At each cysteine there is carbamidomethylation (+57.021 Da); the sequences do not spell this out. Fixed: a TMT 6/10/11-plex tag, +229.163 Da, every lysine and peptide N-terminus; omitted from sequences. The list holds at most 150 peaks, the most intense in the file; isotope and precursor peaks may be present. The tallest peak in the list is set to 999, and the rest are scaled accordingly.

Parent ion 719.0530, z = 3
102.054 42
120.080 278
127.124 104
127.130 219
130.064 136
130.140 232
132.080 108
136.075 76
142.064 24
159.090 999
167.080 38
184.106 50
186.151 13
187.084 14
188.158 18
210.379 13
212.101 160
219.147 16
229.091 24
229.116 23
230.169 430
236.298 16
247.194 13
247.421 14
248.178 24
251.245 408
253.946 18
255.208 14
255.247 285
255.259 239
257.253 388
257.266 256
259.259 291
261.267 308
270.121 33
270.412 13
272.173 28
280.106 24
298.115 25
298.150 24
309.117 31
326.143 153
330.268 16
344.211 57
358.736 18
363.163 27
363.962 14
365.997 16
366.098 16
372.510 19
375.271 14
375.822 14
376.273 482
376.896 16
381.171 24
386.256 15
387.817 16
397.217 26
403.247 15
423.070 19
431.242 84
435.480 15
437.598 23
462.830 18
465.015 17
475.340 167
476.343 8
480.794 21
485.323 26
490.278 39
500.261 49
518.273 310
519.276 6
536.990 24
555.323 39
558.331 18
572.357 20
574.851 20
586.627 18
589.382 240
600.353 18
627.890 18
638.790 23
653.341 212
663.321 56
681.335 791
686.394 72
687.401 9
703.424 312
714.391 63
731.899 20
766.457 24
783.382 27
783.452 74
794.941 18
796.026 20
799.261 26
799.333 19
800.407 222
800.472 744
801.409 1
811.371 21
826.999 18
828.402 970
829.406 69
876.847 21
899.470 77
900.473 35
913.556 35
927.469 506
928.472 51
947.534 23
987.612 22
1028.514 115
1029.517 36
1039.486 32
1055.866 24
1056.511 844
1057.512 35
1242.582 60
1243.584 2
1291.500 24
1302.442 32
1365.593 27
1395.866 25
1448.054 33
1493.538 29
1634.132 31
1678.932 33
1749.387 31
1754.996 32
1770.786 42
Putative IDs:
1. NSSYFVEWIPNNVK [very strong]
Precursor mass error: -6.7 ppm
Bonds covered: 13 of 13
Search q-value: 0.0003
Observed mass: 2154.137 Da
Residues whose order the peaks leave open: none
Identified fragments: imm. W (159.09) | b5 (828.40) | b7 (1056.51) | b4 (681.34) | y5 (800.47) | b6 (927.47) | y1 (376.27) | whole tag (230.17) | y4 (703.42) | b3 (518.27) | imm. F (120.08) | y3 (589.38) | reporter (130.14) | a5 (800.41) | reporter (127.13) | a4 (653.34) | y2 (475.34) | int(PN) (212.10) | int(PNN) (326.14) | a7 (1028.51) | reporter (127.12) | b2 (431.24) | a6 (899.47) | imm. Y (136.08) | y5-NH3 (783.45) | y4-NH3 (686.39) | b5 isotope (829.41) | b8 (1242.58) | b1 (344.21) | b4-H2O (663.32) | b6 isotope (928.47) | int(PN-CO) (184.11) | b3-H2O (500.26) | imm. E (102.05) | a3 (490.28) | a7 isotope (1029.52) | b7 isotope (1057.51) | a6 isotope (900.47) | y6 (913.56) | b7-NH3 (1039.49) | int(WIP) (397.22) | int(NN) (229.09) | int(VE) (229.12) | b5-NH3 (811.37) | y3-NH3 (572.36) | a2 (403.25) | y4-NH3 isotope (687.40) | y2 isotope (476.34) | b3 isotope (519.28) | b8 isotope (1243.58) | a5 isotope (801.41)

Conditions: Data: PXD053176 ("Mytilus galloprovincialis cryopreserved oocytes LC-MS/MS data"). The sample was sourced from Mytilus galloprovincialis. Experimental condition: material: oocytes; multiplexed conditions: seawater control, DMSO 1.5 M, ethylene glycol 1.5 M, each cryoprotectant with flash freezing or monitored slow freezing; fraction: 7. Proteins were cut into peptides with trypsin. The mass spectrometer was LTQ Orbitrap Elite.